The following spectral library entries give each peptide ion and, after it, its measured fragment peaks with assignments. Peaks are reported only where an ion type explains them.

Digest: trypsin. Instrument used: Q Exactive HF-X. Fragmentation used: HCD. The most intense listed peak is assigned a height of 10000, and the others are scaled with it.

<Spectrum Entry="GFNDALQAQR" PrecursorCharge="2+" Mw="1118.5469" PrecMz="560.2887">
<data>
<Peak mz="101.073" intensity="763" assignment="immonium Q"/>
<Peak mz="120.083" intensity="5837" assignment="immonium F"/>
<Peak mz="175.121" intensity="3644" assignment="y1"/>
<Peak mz="177.105" intensity="10000" assignment="a2"/>
<Peak mz="205.100" intensity="3105" assignment="b2"/>
<Peak mz="230.080" intensity="2347" assignment="int ND"/>
<Peak mz="300.160" intensity="1504" assignment="int DAL"/>
<Peak mz="301.120" intensity="1502" assignment="int NDA"/>
<Peak mz="303.182" intensity="1411" assignment="y2"/>
<Peak mz="374.220" intensity="4476" assignment="y3"/>
<Peak mz="485.257" intensity="1020" assignment="y4-NH3"/>
<Peak mz="502.280" intensity="7730" assignment="y4"/>
<Peak mz="615.366" intensity="7103" assignment="y5"/>
<Peak mz="686.403" intensity="5491" assignment="y6"/>
<Peak mz="801.431" intensity="4308" assignment="y7"/>
<Peak mz="898.448" intensity="1333" assignment="y8-NH3"/>
<Peak mz="915.477" intensity="5039" assignment="y8"/>
</data>
</Spectrum>
P(correct): 0.99

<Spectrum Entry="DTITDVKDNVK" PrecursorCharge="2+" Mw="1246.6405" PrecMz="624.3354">
<data>
<Peak mz="129.104" intensity="2296" assignment="y1-H2O"/>
<Peak mz="130.088" intensity="1538" assignment="y1-NH3"/>
<Peak mz="147.115" intensity="3283" assignment="y1"/>
<Peak mz="187.147" intensity="1199" assignment="int TI-CO"/>
<Peak mz="189.089" intensity="2928" assignment="a2"/>
<Peak mz="199.074" intensity="1135" assignment="b2-H2O"/>
<Peak mz="215.142" intensity="1985" assignment="int TI"/>
<Peak mz="217.085" intensity="5479" assignment="b2"/>
<Peak mz="312.158" intensity="4918" assignment="b3-H2O"/>
<Peak mz="330.171" intensity="1561" assignment="b3"/>
<Peak mz="351.714" intensity="650" assignment="y6(2+)"/>
<Peak mz="360.229" intensity="1343" assignment="y3"/>
<Peak mz="413.209" intensity="646" assignment="b4-H2O"/>
<Peak mz="431.220" intensity="1108" assignment="b4"/>
<Peak mz="457.245" intensity="667" assignment="y4-H2O"/>
<Peak mz="459.754" intensity="3904" assignment="y8(2+)"/>
<Peak mz="475.257" intensity="1712" assignment="y4"/>
<Peak mz="516.297" intensity="3764" assignment="y9(2+)"/>
<Peak mz="566.820" intensity="1386" assignment="y10(2+)"/>
<Peak mz="603.355" intensity="2512" assignment="y5"/>
<Peak mz="615.330" intensity="2033" assignment="precursor-H2O(2+)"/>
<Peak mz="615.823" intensity="1759" assignment="precursor-NH3(2+)"/>
<Peak mz="702.423" intensity="2783" assignment="y6"/>
<Peak mz="817.452" intensity="4116" assignment="y7"/>
<Peak mz="900.485" intensity="740" assignment="y8-H2O"/>
<Peak mz="918.501" intensity="10000" assignment="y8"/>
<Peak mz="1002.489" intensity="902" assignment="b9"/>
<Peak mz="1031.588" intensity="1957" assignment="y9"/>
</data>
</Spectrum>
P(correct): 0.99

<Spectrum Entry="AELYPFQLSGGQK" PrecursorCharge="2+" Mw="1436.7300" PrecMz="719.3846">
<data>
<Peak mz="101.073" intensity="284" assignment="immonium Q"/>
<Peak mz="102.057" intensity="431" assignment="immonium E"/>
<Peak mz="120.083" intensity="1071" assignment="immonium F"/>
<Peak mz="129.104" intensity="759" assignment="y1-H2O"/>
<Peak mz="130.088" intensity="233" assignment="y1-NH3"/>
<Peak mz="136.077" intensity="4805" assignment="immonium Y"/>
<Peak mz="147.115" intensity="471" assignment="y1"/>
<Peak mz="173.094" intensity="1703" assignment="a2"/>
<Peak mz="186.090" intensity="573" assignment="int GQ"/>
<Peak mz="201.090" intensity="8921" assignment="b2"/>
<Peak mz="201.125" intensity="366" assignment="int LS"/>
<Peak mz="217.136" intensity="608" assignment="int PF-CO"/>
<Peak mz="243.137" intensity="203" assignment="int EL"/>
<Peak mz="245.132" intensity="517" assignment="int PF"/>
<Peak mz="249.163" intensity="1584" assignment="int LY-CO"/>
<Peak mz="258.148" intensity="227" assignment="y2-NH3"/>
<Peak mz="277.159" intensity="378" assignment="int LY"/>
<Peak mz="286.179" intensity="760" assignment="a3"/>
<Peak mz="296.164" intensity="231" assignment="b3-H2O"/>
<Peak mz="314.175" intensity="7646" assignment="b3"/>
<Peak mz="332.199" intensity="221" assignment="y3"/>
<Peak mz="373.191" intensity="1027" assignment="int PFQ"/>
<Peak mz="389.221" intensity="745" assignment="y4"/>
<Peak mz="476.253" intensity="1543" assignment="y5"/>
<Peak mz="481.265" intensity="2480" assignment="y9(2+)"/>
<Peak mz="486.278" intensity="352" assignment="int PFQL"/>
<Peak mz="562.798" intensity="879" assignment="y10(2+)"/>
<Peak mz="589.339" intensity="1183" assignment="y6"/>
<Peak mz="700.377" intensity="438" assignment="y7-NH3"/>
<Peak mz="717.402" intensity="985" assignment="y7"/>
<Peak mz="864.468" intensity="905" assignment="y8"/>
<Peak mz="943.515" intensity="206" assignment="y9-H2O"/>
<Peak mz="944.502" intensity="373" assignment="b8-H2O"/>
<Peak mz="961.522" intensity="10000" assignment="y9"/>
<Peak mz="1124.586" intensity="1257" assignment="y10"/>
<Peak mz="1237.679" intensity="351" assignment="y11"/>
</data>
</Spectrum>
P(correct): 0.99

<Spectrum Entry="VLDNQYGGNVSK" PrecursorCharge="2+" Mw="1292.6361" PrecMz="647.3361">
<data>
<Peak mz="101.073" intensity="7884" assignment="immonium Q"/>
<Peak mz="129.104" intensity="1804" assignment="y1-H2O"/>
<Peak mz="130.088" intensity="861" assignment="y1-NH3"/>
<Peak mz="147.115" intensity="1560" assignment="y1"/>
<Peak mz="185.167" intensity="10000" assignment="a2"/>
<Peak mz="213.163" intensity="3985" assignment="b2"/>
<Peak mz="234.148" intensity="2376" assignment="y2"/>
<Peak mz="328.195" intensity="1268" assignment="b3"/>
<Peak mz="442.235" intensity="841" assignment="b4"/>
<Peak mz="504.283" intensity="1080" assignment="y5"/>
<Peak mz="553.267" intensity="920" assignment="b5-NH3"/>
<Peak mz="561.307" intensity="4945" assignment="y6"/>
<Peak mz="570.299" intensity="726" assignment="b5"/>
<Peak mz="724.373" intensity="5881" assignment="y7"/>
<Peak mz="835.407" intensity="933" assignment="y8-NH3"/>
<Peak mz="852.433" intensity="1011" assignment="y8"/>
<Peak mz="966.477" intensity="1833" assignment="y9"/>
<Peak mz="1064.487" intensity="1359" assignment="y10-NH3"/>
<Peak mz="1081.506" intensity="6520" assignment="y10"/>
<Peak mz="1194.592" intensity="758" assignment="y11"/>
</data>
</Spectrum>
P(correct): 0.99

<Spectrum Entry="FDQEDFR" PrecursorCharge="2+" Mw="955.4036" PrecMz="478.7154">
<data>
<Peak mz="101.073" intensity="872" assignment="immonium Q"/>
<Peak mz="102.057" intensity="663" assignment="immonium E"/>
<Peak mz="120.083" intensity="10000" assignment="immonium F"/>
<Peak mz="158.095" intensity="557" assignment="y1-NH3"/>
<Peak mz="175.121" intensity="2039" assignment="y1"/>
<Peak mz="235.111" intensity="1562" assignment="a2"/>
<Peak mz="263.106" intensity="903" assignment="b2"/>
<Peak mz="322.191" intensity="4172" assignment="y2"/>
<Peak mz="338.660" intensity="580" assignment="y5-H2O(2+)"/>
<Peak mz="437.220" intensity="905" assignment="y3"/>
<Peak mz="548.254" intensity="1157" assignment="y4-H2O"/>
<Peak mz="566.262" intensity="932" assignment="y4"/>
<Peak mz="677.301" intensity="1038" assignment="y5-NH3"/>
<Peak mz="694.323" intensity="2255" assignment="y5"/>
<Peak mz="809.353" intensity="2214" assignment="y6"/>
</data>
</Spectrum>
P(correct): 0.99